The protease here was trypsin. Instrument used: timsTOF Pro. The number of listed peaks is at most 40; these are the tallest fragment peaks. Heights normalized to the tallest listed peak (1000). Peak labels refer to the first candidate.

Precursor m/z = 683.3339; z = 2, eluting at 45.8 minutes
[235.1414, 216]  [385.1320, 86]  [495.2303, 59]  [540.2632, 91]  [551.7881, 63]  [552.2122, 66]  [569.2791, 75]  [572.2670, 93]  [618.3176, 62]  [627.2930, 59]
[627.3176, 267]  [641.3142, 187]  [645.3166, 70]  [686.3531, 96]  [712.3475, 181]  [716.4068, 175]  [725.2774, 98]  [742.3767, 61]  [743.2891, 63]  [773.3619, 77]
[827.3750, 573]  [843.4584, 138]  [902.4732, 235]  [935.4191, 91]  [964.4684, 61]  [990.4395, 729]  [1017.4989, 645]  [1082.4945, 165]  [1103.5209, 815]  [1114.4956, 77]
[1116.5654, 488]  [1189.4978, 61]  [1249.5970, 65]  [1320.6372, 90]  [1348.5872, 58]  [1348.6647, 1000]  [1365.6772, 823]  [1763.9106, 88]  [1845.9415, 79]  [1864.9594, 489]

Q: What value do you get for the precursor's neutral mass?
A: 1364.653 Da. Working: subtract the proton mass 1.00728 from the m/z, then multiply by 2.

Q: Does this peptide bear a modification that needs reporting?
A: Modifications to report: none.

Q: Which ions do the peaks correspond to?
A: 1103.5209 (y9), 990.4395 (y8), 827.3750 (y7), 235.1414 (a2), 641.3142 (y5), 712.3475 (y6), 540.2632 (y4)

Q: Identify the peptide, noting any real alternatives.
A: YVLYDATYETK
Probability correct: 99%

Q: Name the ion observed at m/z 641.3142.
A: m/z 641.3142 corresponds to y5, i.e. the last 5 residues (TYETK), charge 1+.

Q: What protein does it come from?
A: Cofilin 1 (A0A8C1U8P6, Cyprinus carpio), residues 119 to 129 (not unique: other genes encoding it, 1).